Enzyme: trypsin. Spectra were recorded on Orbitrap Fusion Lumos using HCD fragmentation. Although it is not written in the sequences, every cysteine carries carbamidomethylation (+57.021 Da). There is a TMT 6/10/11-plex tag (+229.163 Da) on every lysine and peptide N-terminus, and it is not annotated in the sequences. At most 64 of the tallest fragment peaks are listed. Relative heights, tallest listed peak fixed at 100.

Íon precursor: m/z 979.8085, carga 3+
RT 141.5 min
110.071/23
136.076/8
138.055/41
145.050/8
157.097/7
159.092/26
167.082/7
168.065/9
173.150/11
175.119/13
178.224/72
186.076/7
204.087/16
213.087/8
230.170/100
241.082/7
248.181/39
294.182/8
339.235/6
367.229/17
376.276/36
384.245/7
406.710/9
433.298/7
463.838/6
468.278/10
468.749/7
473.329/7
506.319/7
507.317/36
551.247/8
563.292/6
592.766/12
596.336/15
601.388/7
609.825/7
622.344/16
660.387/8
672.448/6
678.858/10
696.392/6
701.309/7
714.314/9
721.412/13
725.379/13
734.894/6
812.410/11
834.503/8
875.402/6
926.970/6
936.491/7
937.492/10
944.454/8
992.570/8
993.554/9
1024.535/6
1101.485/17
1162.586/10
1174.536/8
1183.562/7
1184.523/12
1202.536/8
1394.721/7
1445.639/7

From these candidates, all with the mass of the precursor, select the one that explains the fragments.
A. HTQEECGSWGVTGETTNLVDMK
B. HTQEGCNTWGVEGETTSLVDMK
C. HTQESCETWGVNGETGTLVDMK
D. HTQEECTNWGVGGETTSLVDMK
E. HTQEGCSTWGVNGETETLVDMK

HTQESCETWGVNGETGTLVDMK, candidate C. b and y ions that find a matching peak: 10 for A, 9 for B, 16 for C, 9 for D and 9 for E.

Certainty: 0.99
Ion assignments:
  110.071 imm. H
  159.092 imm. W
  230.170 cleaved tag
  339.235 a1
  367.229 b1
  376.276 y1
  406.710 b5 2+
  468.278 b2
  507.317 y2
  551.247 b7 2+
  592.766 b8-H2O 2+
  596.336 b3
  622.344 y3
  714.314 b10-H2O 2+
  721.412 y4
  725.379 b4
  812.410 b5
  834.503 y5
  992.570 y7
  1101.485 b7
  1174.536 a8
  1184.523 b8-H2O
  1202.536 b8
  1445.639 b10